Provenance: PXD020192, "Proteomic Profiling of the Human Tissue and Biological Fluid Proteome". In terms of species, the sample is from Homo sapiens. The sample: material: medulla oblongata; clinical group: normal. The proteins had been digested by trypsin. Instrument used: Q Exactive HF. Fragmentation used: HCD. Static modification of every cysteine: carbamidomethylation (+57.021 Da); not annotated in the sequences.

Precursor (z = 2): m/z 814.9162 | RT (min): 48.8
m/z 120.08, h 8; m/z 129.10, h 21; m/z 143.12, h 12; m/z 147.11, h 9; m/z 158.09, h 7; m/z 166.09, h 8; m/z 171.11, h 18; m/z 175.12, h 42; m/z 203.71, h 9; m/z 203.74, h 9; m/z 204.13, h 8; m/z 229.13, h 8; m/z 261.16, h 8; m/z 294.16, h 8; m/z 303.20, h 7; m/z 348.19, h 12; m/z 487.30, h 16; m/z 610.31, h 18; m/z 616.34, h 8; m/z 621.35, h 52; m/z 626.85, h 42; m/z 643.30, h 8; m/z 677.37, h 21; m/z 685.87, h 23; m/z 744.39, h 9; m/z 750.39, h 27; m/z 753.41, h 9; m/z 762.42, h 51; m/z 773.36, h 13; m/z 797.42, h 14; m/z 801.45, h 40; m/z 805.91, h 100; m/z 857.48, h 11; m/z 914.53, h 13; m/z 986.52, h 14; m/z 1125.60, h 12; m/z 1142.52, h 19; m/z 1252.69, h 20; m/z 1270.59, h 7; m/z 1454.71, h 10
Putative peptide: EEEVRELQEQLAR
Probability correct: 99%
Lower-ranked matches: none
Molecular formula: C67H113N21O26 | Precursor error: +0.8 ppm | Source protein: Glial fibrillary acidic protein (GFAP, P14136) | Residues: 205-217 | Measured neutral mass: 1627.818 Da | Residues the ladder does not order: V4-R5, L11-A12
Assigned peaks: y1-NH3 158.09 | y1 175.12 | y2-NH3 229.13 | y4 487.30 | y5 616.34 | y10^2 621.35 | b5 643.30 | y11^2 685.87 | y6 744.39 | y12^2 750.39 | precursor-H2O^2 805.91 | y7 857.48 | y8 986.52 | y9-NH3 1125.60 | b9 1142.52 | b10 1270.59 | b12 1454.71